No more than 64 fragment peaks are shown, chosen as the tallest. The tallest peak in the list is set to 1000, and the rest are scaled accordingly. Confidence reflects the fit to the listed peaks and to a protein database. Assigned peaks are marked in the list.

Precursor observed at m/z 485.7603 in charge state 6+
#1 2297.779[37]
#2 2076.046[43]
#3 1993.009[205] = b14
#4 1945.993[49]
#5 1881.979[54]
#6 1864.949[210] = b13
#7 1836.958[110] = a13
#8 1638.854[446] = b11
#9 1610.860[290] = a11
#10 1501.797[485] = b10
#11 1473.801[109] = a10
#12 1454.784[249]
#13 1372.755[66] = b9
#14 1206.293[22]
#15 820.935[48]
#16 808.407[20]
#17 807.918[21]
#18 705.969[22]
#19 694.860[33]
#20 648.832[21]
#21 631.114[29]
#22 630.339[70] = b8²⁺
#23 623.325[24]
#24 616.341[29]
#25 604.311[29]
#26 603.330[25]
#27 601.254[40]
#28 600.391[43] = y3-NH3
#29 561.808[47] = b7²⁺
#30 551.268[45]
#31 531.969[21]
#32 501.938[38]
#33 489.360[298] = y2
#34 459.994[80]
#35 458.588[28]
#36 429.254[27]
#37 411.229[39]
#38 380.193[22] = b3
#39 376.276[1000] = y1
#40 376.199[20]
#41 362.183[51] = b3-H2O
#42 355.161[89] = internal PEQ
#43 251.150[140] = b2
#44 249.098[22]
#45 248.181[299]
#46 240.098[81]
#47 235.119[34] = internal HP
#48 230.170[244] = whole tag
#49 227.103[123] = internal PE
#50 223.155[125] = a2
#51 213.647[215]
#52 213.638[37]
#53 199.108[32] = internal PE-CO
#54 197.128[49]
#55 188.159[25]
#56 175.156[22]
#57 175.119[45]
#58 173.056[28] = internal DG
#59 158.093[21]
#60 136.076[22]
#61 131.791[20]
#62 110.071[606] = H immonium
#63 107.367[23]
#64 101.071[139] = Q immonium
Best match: HLEQQEK[TMT6plex]HLEHPEQQDGQLK[TMT6plex] (confidence 99%)
Formula: C120[13C]8H203N35[15N]2O40 | Theoretical neutral mass: 2908.5197 Da | Precursor mass error: -0.5 ppm | Intensity explained: 72% | Bond coverage: 11 of 19

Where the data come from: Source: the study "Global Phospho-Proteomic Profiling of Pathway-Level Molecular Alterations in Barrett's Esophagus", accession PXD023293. Biological source: Homo sapiens. Sample details: material: esophageal biopsy; multiplexed: Barrett's esophagus, paired adjacent normal and non-Barrett's control biopsies. Protein digestion was performed with trypsin. These spectra were measured on Q Exactive HF-X. Where isotope peaks gave a fragment's charge, it was converted to its singly charged m/z.